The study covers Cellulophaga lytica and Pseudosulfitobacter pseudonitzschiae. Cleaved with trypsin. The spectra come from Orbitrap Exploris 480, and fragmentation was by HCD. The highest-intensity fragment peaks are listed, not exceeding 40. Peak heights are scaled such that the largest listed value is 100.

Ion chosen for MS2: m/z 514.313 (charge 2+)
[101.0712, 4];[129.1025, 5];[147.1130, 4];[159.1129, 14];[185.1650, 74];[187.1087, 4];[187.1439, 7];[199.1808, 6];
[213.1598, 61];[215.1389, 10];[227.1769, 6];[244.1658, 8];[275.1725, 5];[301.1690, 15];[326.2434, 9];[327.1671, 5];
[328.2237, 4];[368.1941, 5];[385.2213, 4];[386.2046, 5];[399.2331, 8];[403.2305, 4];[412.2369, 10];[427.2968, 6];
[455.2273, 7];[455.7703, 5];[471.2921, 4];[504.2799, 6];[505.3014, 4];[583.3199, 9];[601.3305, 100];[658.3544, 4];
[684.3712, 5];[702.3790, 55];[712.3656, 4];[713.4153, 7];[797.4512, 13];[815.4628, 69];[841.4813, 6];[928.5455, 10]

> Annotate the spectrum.
mz,ion
147.1130,y1
275.1725,y2
403.2305,y3
504.2799,y4
601.3305,y5
301.1690,y5++
702.3790,y6
815.4628,y7
928.5455,y8
213.1598,b2
326.2434,b3
427.2968,b4
129.1025,y1-H2O
385.2213,y3-H2O
386.2046,y3-NH3
583.3199,y5-H2O
684.3712,y6-H2O
797.4512,y7-H2O
399.2331,y7-H2O++
455.7703,y8-H2O++
185.1650,a2
505.3014,parent-H2O++
187.1439,int(LT-CO)
199.1808,int(LL-CO)
215.1389,int(LT)
227.1769,int(LL)
327.1671,int(PTQ)
328.2237,int(LLT)
455.2273,int(PTQQ)
101.0712,immonium Q

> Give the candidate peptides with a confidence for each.
VLLTPTQQK
Probability correct: 0.99
Runners-up: none

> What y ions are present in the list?
y1, y2, y3, y4, y5, y6, y7 and y8.

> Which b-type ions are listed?
b2, b3 and b4.

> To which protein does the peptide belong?
4Fe-4S ferredoxin iron-sulfur binding domain-containing protein (Celly_1857, F0RCI3, Cellulophaga lytica), residues 299 to 307.

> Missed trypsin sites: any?
It has none.